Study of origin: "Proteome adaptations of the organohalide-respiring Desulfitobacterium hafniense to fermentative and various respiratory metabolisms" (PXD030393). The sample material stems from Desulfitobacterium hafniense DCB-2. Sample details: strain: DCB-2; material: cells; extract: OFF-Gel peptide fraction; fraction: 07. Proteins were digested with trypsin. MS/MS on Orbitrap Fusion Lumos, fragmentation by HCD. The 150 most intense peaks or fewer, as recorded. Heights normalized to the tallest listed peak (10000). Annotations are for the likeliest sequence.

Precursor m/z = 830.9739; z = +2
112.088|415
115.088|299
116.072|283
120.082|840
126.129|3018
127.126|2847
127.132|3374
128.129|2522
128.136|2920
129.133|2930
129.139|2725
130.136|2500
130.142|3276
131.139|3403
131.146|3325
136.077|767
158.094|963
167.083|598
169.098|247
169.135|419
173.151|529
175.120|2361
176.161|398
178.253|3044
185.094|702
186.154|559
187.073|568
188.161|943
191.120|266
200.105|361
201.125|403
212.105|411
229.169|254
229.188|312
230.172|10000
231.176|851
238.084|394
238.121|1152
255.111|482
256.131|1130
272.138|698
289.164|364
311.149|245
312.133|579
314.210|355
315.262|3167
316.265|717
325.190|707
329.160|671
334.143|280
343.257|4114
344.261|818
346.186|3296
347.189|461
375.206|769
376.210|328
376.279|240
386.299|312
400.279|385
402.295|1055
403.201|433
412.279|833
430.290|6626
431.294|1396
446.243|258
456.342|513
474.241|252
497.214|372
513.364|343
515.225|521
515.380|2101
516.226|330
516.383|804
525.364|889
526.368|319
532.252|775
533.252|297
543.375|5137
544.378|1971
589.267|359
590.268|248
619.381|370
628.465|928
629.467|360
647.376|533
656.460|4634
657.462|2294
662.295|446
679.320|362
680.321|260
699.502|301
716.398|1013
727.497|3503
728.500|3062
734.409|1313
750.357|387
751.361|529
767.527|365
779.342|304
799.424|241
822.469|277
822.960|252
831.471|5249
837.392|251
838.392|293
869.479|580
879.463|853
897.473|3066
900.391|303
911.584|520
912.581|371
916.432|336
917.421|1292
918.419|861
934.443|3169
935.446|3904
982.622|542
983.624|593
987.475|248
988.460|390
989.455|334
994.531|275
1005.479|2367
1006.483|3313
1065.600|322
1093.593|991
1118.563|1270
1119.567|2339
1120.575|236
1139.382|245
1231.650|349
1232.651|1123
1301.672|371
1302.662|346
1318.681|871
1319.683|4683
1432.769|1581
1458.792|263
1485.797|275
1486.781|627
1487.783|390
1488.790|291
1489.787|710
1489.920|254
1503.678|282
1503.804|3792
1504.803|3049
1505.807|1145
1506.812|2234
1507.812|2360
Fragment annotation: y1 +R (175.120); y2 +N (289.164); y3 +G (346.186); y5 +GE (532.252); y6 +F (679.320); y7 +A (750.357); y8 +S (837.392); y9 +P (934.443); y10 +A (1005.479); y11 +L (1118.563); y12 +L (1231.650); y13 +S (1318.681); b1 +(+229.16)-L (343.257); b2 +S (430.290); b3 +L (543.375); b4 +L (656.460); b5 +A (727.497); b7 +PS (911.584); b8 +A (982.622); y1-NH3 (158.094); y2-NH3 (272.138); y3-NH3 (329.160); y5-NH3 (515.225); y6-NH3 (662.295); y9-H2O (916.432); y9-NH3 (917.421); y10-H2O (987.475); y10-NH3 (988.460); b2-H2O (412.279); b3-H2O (525.364); a1 (315.262); a2 (402.295); a3 (515.380); a4 (628.465); a5 (699.502); internal PS-H2O (167.083); internal AP (169.098); internal PS (185.094); internal GE (187.073); internal SL (201.125); internal APS-H2O (238.121); internal APS (256.131); internal SLL (314.210); internal FGE (334.143); internal PSAF (403.201); internal PSAFGE (589.267); Imm-R-NH3 (112.088); Imm-F (120.082); intact tag (230.172); reporter ion (126.129); reporter ion (127.126); reporter ion (127.132); reporter ion (128.129); reporter ion (128.136); reporter ion (129.133); reporter ion (129.139); reporter ion (130.136); reporter ion (130.142); reporter ion (131.139); reporter ion (131.146); intact tag isotope (231.176); a1 isotope (316.265); b1 isotope (344.261); y3 isotope (347.189); b2 isotope (431.294); y5-NH3 isotope (516.226); a3 isotope (516.383); b3-H2O isotope (526.368); y5 isotope (533.252); b3 isotope (544.378); internal PSAFGE isotope (590.268); a4 isotope (629.467); b4 isotope (657.462); y6 isotope (680.321); b5 isotope (728.500); b7 isotope (912.581); y9-NH3 isotope (918.419); b8 isotope (983.624); y10-NH3 isotope (989.455)
Peptide matches:
  (+229.16)-LSLLAPSAFGEGNR	0.99
Molecular formula: C71[13C]4H122N19[15N]O22 | Monoisotopic mass: 1659.9147 Da | Error: +11.2 ppm | Intensity explained: 65% | Bonds covered: 12 of 13 | Observed mass: 1659.933 Da | Order taken from the database: G10-E11